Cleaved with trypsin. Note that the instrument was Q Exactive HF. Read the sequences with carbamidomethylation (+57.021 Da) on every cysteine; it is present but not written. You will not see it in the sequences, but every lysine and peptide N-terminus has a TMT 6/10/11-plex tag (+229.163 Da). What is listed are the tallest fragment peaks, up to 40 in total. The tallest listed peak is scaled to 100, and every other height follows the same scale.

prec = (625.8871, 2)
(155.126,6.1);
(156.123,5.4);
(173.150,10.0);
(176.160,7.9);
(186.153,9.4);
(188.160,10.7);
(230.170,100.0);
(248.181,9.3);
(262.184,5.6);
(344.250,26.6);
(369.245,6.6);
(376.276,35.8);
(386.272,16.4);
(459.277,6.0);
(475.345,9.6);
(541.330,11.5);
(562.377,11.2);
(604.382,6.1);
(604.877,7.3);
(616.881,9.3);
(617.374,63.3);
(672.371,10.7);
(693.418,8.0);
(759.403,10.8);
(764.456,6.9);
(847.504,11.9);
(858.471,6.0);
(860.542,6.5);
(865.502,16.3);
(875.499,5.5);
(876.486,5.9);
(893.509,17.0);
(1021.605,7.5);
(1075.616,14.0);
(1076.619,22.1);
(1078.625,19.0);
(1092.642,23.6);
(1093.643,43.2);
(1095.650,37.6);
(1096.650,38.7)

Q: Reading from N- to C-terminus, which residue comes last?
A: K (lysine).

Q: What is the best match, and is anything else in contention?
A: RTAMSVK
Assignment confidence: 99%
Not ruled out: none in contention

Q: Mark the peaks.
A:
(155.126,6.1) ?;
(156.123,5.4) ?;
(173.150,10.0) ?;
(176.160,7.9) ?;
(186.153,9.4) ?;
(188.160,10.7) ?;
(230.170,100.0) intact tag;
(248.181,9.3) ?;
(262.184,5.6) ?;
(344.250,26.6) ?;
(369.245,6.6) ?;
(376.276,35.8) y1;
(386.272,16.4) b1;
(459.277,6.0) ?;
(475.345,9.6) y2;
(541.330,11.5) b3-NH3;
(562.377,11.2) y3;
(604.382,6.1) ?;
(604.877,7.3) ?;
(616.881,9.3) p-H2O++;
(617.374,63.3) p-NH3++;
(672.371,10.7) b4-NH3;
(693.418,8.0) y4;
(759.403,10.8) b5-NH3;
(764.456,6.9) y5;
(847.504,11.9) a6;
(858.471,6.0) b6-NH3;
(860.542,6.5) ?;
(865.502,16.3) y6;
(875.499,5.5) b6;
(876.486,5.9) ?;
(893.509,17.0) ?;
(1021.605,7.5) ?;
(1075.616,14.0) ?;
(1076.619,22.1) ?;
(1078.625,19.0) ?;
(1092.642,23.6) ?;
(1093.643,43.2) ?;
(1095.650,37.6) ?;
(1096.650,38.7) ?

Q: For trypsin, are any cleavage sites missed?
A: 1 altogether: after R1.

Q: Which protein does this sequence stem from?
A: Titin (Ttn, A2ASS6), residues 32307 to 32313.

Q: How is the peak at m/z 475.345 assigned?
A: The m/z 475.345 peak is y2, meaning the last 2 residues (VK), charge 1+.